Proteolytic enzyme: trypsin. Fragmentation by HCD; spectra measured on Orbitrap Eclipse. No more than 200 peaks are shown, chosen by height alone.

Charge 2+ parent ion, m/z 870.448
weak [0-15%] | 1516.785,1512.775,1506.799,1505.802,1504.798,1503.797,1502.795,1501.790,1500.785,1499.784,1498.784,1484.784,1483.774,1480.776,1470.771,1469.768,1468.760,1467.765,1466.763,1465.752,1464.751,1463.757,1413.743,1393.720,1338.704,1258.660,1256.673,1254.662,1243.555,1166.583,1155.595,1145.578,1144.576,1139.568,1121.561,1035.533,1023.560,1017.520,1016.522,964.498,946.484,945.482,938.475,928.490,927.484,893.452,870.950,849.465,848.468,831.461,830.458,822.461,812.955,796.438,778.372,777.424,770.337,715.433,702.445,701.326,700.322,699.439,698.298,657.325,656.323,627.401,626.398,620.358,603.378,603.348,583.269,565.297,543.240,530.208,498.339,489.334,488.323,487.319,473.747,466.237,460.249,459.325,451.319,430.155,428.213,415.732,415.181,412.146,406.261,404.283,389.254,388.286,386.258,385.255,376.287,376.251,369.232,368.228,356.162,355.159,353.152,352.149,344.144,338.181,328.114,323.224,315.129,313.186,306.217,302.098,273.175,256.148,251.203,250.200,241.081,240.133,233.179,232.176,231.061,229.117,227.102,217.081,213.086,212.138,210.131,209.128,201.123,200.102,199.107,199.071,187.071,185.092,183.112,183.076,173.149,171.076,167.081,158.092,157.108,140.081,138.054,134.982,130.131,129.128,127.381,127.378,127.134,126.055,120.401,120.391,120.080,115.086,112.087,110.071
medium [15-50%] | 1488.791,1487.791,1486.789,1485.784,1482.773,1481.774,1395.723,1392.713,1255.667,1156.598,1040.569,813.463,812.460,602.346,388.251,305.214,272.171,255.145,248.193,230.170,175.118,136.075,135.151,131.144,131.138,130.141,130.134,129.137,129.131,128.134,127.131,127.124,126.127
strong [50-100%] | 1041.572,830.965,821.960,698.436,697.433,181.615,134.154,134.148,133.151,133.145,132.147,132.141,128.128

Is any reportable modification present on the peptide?
Yes, the peptide is modified: a TMTpro tag on the N-terminus and phosphorylation on T1.

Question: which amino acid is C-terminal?
Arginine (R)

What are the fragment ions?
y1	175.118
y2	272.171
y3	385.255
y4	498.339
y5	626.398
y6	697.433
y7	812.460
y8	927.484
y9	1040.569
y10	1155.595
y11	1254.662
b3	700.322
y1-H2O	157.108
y1-NH3	158.092
y2-NH3	255.145
y3-NH3	368.228
b2-H3PO4	487.319
b3-H3PO4	602.346
b4-H3PO4	715.433
b5-H3PO4	830.458
b6-H3PO4	945.482
b7-H3PO4	1016.522
b8-H3PO4	1144.576
internal DDA	302.098
internal AQI	313.186
internal DAQ	315.129
internal DID	344.144
internal IDDA	415.181
internal DAQI	428.213
internal DDAQ	430.155
imm R-NH3	112.087
tag ion	305.214
tag reporter	126.127
tag reporter	127.124
tag reporter	127.131
tag reporter	127.134
tag reporter	128.128
tag reporter	128.134
tag reporter	129.128
tag reporter	129.131
tag reporter	129.137
tag reporter	130.131
tag reporter	130.134
tag reporter	130.141
tag reporter	131.138
tag reporter	131.144
tag reporter	132.141
tag reporter	132.147
tag reporter	133.145
tag reporter	133.151
tag reporter	134.148
tag reporter	134.154
tag reporter	135.151
y2-NH3 13C	256.148
y2 13C	273.175
tag ion 13C	306.217
y3-NH3 13C	369.232
y3 13C	386.258
b2-H3PO4 13C	488.323
b3-H3PO4 13C	603.348
y5 13C	627.401
b5-H3PO4 13C	831.461
y8 13C	928.490
b6-H3PO4 13C	946.484
b8-H3PO4 13C	1145.578

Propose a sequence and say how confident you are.
(tmtpro)-T(ph)VDIDDAQILPR, 99%

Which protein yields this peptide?
Ral GTPase-activating protein subunit alpha-1 (RALGAPA1, Q6GYQ0), residues 754 to 765.

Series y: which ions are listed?
y1, y2, y3, y4, y5, y6, y7, y8, y9, y10 and y11.

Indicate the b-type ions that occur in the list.
b3.

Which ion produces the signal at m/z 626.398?
The peak at m/z 626.398 comes from y5, that is, the last 5 residues (QILPR), charge 1+.